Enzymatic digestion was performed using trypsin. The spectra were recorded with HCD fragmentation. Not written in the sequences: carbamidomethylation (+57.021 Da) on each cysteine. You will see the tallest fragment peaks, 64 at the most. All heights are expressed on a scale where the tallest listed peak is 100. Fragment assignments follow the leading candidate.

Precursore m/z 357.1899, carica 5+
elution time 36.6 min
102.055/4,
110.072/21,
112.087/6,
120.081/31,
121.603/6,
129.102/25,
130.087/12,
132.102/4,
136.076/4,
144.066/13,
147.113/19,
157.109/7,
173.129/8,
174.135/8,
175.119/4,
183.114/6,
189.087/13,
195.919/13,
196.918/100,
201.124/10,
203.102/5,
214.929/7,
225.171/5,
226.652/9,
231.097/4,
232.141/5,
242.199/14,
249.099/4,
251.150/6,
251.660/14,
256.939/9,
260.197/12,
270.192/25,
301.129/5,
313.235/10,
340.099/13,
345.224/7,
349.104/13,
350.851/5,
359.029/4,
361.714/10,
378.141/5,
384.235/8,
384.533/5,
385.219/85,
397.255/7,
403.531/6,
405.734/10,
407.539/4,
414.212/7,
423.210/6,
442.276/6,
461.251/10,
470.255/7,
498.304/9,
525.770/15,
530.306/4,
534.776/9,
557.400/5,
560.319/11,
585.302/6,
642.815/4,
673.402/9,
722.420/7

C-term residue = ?
Lysine, i.e. K.

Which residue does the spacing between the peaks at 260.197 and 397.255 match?
The gap comes to 137.058. The residue that fits is histidine (H), residue mass 137.059.

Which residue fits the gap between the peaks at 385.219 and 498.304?
The peaks are 113.085 apart, matching leucine or isoleucine (L/I) with residue mass 113.084.

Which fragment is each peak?
y1 +K = 147.11; y2 +L = 260.20; y3 +H = 397.26; y4 +Y = 560.32; y5 +I = 673.40; y6++ +H = 405.73; y7++ +E = 470.26; y8++ +E = 534.78; y9++ +T = 585.30; y10++ +D = 642.82; b2 +RI = 270.19; b3 +D = 385.22; b4 +L = 498.30; y1-H2O = 129.10; y1-NH3 = 130.09; y7-H2O++ = 461.25; y8-H2O++ = 525.77; a2 = 242.20; int. HIY = 414.21; imm E = 102.06; imm H = 110.07; imm R-NH3 = 112.09; imm Y = 136.08

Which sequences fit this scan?
RIDLDTEEHIYHLK (almost certain, 99%)